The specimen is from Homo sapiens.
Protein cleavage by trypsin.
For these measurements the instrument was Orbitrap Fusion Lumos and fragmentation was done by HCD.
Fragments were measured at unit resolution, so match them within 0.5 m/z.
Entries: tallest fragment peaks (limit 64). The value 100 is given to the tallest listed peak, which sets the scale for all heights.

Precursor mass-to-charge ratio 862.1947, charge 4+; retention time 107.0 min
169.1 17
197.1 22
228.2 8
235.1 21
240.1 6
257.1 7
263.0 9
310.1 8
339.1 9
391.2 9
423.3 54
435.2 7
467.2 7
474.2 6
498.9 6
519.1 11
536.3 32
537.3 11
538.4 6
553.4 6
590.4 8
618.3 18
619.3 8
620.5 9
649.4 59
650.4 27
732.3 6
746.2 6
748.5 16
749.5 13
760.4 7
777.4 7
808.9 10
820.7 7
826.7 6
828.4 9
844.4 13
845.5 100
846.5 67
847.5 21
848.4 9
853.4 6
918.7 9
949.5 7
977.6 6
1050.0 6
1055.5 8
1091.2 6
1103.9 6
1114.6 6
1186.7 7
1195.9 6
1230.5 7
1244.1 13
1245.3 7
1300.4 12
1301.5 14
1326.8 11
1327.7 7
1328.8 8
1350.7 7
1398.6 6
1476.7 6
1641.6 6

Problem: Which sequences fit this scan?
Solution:
  YVQQVQVSCFNELEVCIHPDGVIPVLTFLR, confident, 99%

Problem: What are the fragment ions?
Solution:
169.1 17 unassigned
197.1 22 unassigned
228.2 8 unassigned
235.1 21 a2
240.1 6 unassigned
257.1 7 unassigned
263.0 9 b2
310.1 8 unassigned
339.1 9 unassigned
391.2 9 b3
423.3 54 y7++ or b7++
435.2 7 y3
467.2 7 unassigned
474.2 6 unassigned
498.9 6 unassigned
519.1 11 b4
536.3 32 y4
537.3 11 y4 isotope
538.4 6 unassigned
553.4 6 unassigned
590.4 8 unassigned
618.3 18 b5
619.3 8 b5 isotope
620.5 9 unassigned
649.4 59 y5
650.4 27 y5 isotope
732.3 6 unassigned
746.2 6 b6
748.5 16 y6
749.5 13 unassigned
760.4 7 unassigned
777.4 7 unassigned
808.9 10 unassigned
820.7 7 unassigned
826.7 6 unassigned
828.4 9 b7-NH3 or y7-NH3
844.4 13 unassigned
845.5 100 y7
846.5 67 y7 isotope
847.5 21 unassigned
848.4 9 unassigned
853.4 6 unassigned
918.7 9 unassigned
949.5 7 unassigned
977.6 6 unassigned
1050.0 6 unassigned
1055.5 8 unassigned
1091.2 6 unassigned
1103.9 6 unassigned
1114.6 6 y10
1186.7 7 unassigned
1195.9 6 unassigned
1230.5 7 unassigned
1244.1 13 unassigned
1245.3 7 unassigned
1300.4 12 unassigned
1301.5 14 y23++ or b23++
1326.8 11 y12
1327.7 7 y12 isotope
1328.8 8 unassigned
1350.7 7 y24++
1398.6 6 unassigned
1476.7 6 unassigned
1641.6 6 unassigned

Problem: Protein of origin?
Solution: NADH dehydrogenase [ubiquinone] iron-sulfur protein 3, mitochondrial (NDUFS3, O75489), residues 72 to 101.